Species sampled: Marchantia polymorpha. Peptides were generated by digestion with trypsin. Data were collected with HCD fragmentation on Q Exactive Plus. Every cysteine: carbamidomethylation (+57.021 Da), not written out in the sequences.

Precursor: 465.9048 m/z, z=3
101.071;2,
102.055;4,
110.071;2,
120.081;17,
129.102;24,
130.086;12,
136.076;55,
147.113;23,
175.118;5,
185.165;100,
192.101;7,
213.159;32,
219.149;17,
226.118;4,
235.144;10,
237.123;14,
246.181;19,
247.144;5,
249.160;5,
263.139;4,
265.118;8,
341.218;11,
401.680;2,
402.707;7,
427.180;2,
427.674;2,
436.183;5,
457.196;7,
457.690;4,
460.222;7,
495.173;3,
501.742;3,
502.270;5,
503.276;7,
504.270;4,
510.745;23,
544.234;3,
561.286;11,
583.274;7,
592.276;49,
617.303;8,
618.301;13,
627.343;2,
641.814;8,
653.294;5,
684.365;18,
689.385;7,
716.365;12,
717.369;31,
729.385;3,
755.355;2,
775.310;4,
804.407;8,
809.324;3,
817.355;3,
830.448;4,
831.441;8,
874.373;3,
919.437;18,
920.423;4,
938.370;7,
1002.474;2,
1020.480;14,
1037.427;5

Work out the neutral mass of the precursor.
It comes to 1394.693 Da, via (m/z − 1.00728) × 3.

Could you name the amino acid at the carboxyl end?
K, lysine.

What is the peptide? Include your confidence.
{"LVYTN(+0.98)DKGEEVK": "very strong"}

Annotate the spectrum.
Imm-E 102.055, y1-H2O 129.102, y1-NH3 130.086, Imm-Y 136.076, y1 147.113, a2 185.165, b2 213.159, int VY-CO 235.144, int YT-CO 237.123, y2 246.181, int VY 263.139, int YT 265.118, y7^2 402.707, y8^2 460.222, int YTN(+0.98)D 495.173, y9-H2O^2 501.742, y4 504.270, y9^2 510.745, y5 561.286, y10-H2O^2 583.274, y10^2 592.276, y11^2 641.814, y6 689.385, y7 804.407, y8 919.437, y9-H2O 1002.474, y9 1020.480

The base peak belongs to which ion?
m/z: 185.165 | Ion: a2 | Description: the first 2 residues (LV), charge 1+, minus CO

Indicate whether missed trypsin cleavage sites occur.
1, located after K7.